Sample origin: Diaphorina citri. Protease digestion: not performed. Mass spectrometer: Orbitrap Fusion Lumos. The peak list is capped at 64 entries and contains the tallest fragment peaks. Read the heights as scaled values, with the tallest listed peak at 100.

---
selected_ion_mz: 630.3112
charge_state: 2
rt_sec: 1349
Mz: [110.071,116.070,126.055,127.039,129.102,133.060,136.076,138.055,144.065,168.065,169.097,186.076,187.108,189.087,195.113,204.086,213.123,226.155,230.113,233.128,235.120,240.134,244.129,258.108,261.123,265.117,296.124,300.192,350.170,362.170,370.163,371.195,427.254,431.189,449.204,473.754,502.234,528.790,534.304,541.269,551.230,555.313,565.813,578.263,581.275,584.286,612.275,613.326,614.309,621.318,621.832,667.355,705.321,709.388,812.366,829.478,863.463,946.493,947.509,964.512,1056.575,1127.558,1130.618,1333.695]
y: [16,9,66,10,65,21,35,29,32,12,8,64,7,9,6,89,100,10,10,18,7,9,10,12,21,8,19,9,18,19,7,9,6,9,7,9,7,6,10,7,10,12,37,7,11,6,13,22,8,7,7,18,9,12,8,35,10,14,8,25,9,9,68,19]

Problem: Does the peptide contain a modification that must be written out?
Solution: No modification to report.

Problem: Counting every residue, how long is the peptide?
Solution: 12 amino acid residues.

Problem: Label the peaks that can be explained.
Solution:
133.06 → y1 +N
296.12 → y2 +Y
705.32 → y7
226.16 → b2 +KP
555.31 → b5 +LDT
709.39 → b7 +PG
863.46 → b9 +PG
964.51 → b10 +T
946.49 → b10-18
473.75 → b10-18(2+)
136.08 → Imm-Y

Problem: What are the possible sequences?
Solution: KPLDTPGPGTYN
Match confidence: very likely

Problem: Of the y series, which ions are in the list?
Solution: y1, y2 and y7.

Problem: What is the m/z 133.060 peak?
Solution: The ion observed at m/z 133.060 is y1. It represents the last residue (N), charge 1+.

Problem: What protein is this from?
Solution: Flocculation protein FLO11-like (LOC103510466, A0A3Q0IVL7), residues 701 to 712.